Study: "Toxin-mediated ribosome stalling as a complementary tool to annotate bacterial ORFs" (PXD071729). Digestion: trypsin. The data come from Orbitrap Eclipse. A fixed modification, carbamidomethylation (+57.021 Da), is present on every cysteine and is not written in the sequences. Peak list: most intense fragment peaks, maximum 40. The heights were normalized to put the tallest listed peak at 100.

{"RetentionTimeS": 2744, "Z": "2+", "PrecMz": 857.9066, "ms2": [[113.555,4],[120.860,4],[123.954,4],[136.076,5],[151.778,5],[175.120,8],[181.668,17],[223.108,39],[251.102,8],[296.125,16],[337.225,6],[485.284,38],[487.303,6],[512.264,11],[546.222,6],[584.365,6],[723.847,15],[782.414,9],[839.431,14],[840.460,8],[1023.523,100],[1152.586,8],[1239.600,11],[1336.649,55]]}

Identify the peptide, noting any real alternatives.
#1 SYQPSEPSGPAEPVNR 0.99

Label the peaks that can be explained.
Imm-Y 136.076; y1 175.120; a2 223.108; b2 251.102; y4 485.284; y10(2+) 512.264; b5-NH3 546.222; y14-H2O(2+) 723.847; y7 782.414; y8 839.431; y10 1023.523; y12 1239.600; y13 1336.649